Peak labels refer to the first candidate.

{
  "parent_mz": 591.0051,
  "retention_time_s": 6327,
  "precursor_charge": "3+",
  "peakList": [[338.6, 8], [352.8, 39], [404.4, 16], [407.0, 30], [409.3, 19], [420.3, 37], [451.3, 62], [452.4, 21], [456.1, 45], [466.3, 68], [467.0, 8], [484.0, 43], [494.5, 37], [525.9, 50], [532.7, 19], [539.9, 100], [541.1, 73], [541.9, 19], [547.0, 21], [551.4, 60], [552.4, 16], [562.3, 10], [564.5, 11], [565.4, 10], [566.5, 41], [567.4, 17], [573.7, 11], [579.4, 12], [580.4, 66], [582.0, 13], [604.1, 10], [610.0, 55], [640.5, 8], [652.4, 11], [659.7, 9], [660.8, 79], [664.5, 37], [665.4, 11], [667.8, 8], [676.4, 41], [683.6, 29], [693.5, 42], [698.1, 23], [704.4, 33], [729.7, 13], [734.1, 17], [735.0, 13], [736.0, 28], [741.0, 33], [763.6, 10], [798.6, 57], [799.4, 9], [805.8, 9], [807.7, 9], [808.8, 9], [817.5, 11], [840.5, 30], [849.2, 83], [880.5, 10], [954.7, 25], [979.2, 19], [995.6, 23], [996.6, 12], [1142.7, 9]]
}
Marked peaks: y1 451.3, y2 580.4, y3 693.5, y4 840.5, y5 954.7, b1 420.3, b3 704.4, b3^2 352.8, b4 817.5, b4^2 409.3, b5^2 466.3, b6^2 539.9, b8^2 660.8, a3 or y8^2 676.4, y1 isotope 452.4
Peptide matches: {"(tmtpro)-DFHINFLEK(tmtpro)": 0.99}
Precursor mass error: -1.5 ppm; Protein's organism: Homo sapiens; Observed mass: 1769.993 Da; Stretches of unproven order: F2-H3

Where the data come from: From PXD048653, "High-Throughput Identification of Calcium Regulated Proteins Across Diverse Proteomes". The specimen is from Homo sapiens. The sample: strain: HEK293T; material: cell lysate, soluble fraction after heating; treatment: thermal gradient 42-62 °C (PISA); fraction: 2. The peptides result from digestion with trypsin. Mass spectrometer Orbitrap Eclipse, fragmentation CID. MS2 resolution: low (0.5 m/z tolerance).